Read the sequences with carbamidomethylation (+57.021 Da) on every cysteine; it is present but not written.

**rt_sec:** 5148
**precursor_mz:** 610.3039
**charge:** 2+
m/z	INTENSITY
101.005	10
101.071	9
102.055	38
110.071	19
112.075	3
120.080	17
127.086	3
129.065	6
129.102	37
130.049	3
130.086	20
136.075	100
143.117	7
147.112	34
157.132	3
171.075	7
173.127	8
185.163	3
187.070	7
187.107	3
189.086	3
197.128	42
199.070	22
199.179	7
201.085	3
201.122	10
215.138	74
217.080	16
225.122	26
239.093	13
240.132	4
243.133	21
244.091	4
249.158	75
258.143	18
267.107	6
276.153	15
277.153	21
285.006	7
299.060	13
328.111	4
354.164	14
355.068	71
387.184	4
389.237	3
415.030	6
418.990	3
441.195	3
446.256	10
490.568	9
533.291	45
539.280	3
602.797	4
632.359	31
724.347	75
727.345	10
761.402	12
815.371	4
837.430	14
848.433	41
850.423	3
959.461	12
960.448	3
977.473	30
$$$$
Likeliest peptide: ELESQ(deam)VSGLEK (firm)
Mods: deamidation on Q5
Elemental formula: C51H86N12O22
Precursor mass error: -3.9 ppm
Protein: Ribosome-binding protein 1 (RRBP1, Q9P2E9)
Protein's organism: Homo sapiens
Precursor neutral mass: 1218.593 Da
Order not shown by the fragments: E1-L2
Fragment matches: y1 (147.112); y2 (276.153); y3 (389.237); y4 (446.256); y5 (533.291); y6 (632.359); y7 (761.402); y8 (848.433); y9 (977.473); b2 (243.133); y1-H2O (129.102); y1-NH3 (130.086); y2-H2O (258.143); y9-H2O (959.461); y9-NH3 (960.448); b2-H2O (225.122); b3-H2O (354.164); b4-H2O (441.195); a1 (102.055); a2 (215.138); internal SGLE (387.184)

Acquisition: Source organism: Homo sapiens. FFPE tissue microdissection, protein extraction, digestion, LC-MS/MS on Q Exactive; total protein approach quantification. The sample: material: colorectal tissue, microdissected cells (FFPE); clinical group: adenoma. Digestion was done with trypsin. Fragmentation by HCD.